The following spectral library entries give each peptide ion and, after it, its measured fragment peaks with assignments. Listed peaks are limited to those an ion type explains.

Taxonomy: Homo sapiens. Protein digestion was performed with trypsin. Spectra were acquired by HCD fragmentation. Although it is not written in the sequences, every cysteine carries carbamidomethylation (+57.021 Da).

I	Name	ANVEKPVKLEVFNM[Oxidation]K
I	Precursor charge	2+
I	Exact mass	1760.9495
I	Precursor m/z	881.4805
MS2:
129.102 → 16 "y1-H2O", 186.087 → 32 "b2", 229.118 → 6 "internal VE",
240.134 → 23 "internal EK-H2O", 258.144 → 8 "internal EK", 285.155 → 28 "b3",
294.148 → 8 "y2", 344.195 → 5 "y3-CH4SO", 386.202 → 7 "a4",
397.171 → 7 "b4-NH3", 408.191 → 9 "y3", 414.198 → 24 "b4",
491.258 → 6 "y4-CH4SO", 555.258 → 9 "y4", 642.884 → 7 "y11-CH4SO^2",
654.327 → 6 "y5", 674.885 → 11 "y11^2", 738.416 → 4 "b7",
849.482 → 100 "b8-NH3", 872.472 → 6 "parent-H2O^2", 872.973 → 17 "parent-NH3^2",
896.450 → 5 "y7", 1024.549 → 5 "y8", 1108.640 → 6 "b10",
1156.673 → 30 "y10-CH4SO", 1203.646 → 5 "y10-NH3", 1207.706 → 9 "b11",
1220.669 → 42 "y10", 1284.761 → 4 "y11-CH4SO", 1348.765 → 4 "y11",
1354.768 → 6 "b12"
Reliability: 99%